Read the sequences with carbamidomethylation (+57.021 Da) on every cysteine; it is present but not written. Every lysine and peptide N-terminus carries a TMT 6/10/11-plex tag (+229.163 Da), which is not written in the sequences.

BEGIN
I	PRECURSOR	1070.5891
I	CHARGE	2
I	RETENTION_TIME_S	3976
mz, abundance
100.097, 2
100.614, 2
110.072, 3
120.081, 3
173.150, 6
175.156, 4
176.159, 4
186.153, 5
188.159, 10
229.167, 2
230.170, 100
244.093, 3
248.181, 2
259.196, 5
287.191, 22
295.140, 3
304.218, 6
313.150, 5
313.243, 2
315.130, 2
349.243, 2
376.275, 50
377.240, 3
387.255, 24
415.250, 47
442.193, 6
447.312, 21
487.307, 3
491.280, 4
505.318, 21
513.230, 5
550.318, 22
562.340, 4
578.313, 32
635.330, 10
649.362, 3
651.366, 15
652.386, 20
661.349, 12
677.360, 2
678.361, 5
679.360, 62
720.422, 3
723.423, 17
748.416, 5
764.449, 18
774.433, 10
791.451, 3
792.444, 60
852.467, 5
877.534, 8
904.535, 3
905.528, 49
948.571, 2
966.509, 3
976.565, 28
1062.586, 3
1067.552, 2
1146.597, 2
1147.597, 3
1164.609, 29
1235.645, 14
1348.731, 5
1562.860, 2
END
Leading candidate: GQYTLLAPTNEAFEK
P(correct): 99%
Modified residues: only the fixed ones; Molecular formula: C92[13C]8H156N20[15N]2O29; Matched intensity: 86%; Source protein: Transforming growth factor-beta-induced protein ig-h3 (TGFBI, Q15582); Taxon: Homo sapiens; Measured neutral mass: 2139.164 Da; Peptide ends: one end was not made by the enzyme; Order taken from the database: none
Annotated peaks:
120.081 immonium F
230.170 cleaved tag
244.093 internal-NE
259.196 a1
287.191 b1
295.140 internal-PTN-H2O
313.150 internal-PTN
315.130 internal-NEA
376.275 y1
387.255 a2
415.250 b2
442.193 internal-PTNE
487.307 y2-H2O
505.318 y2
513.230 internal-PTNEA
550.318 a3
578.313 b3
651.366 a4
652.386 y3
661.349 b4-H2O
679.360 b4
723.423 y4
764.449 a5
774.433 b5-H2O
792.444 b5
852.467 y5
877.534 a6
905.528 b6
948.571 a7
966.509 y6
976.565 b7
1067.552 y7
1146.597 y8-H2O
1147.597 y8-H2O 13C
1164.609 y8
1235.645 y9
1348.731 y10
1562.860 y12

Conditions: Sample source (organism): Homo sapiens. Sample conditions: run type: fraction series; material: corneal stroma tissue (surgical lenticule); clinical group: myopia; tmt channels: low myopia (3 pools) and high myopia (3 pools); fraction: fraction 8. Digestion was done with trypsin. Peptides were fragmented with HCD and the spectra were recorded on Q Exactive.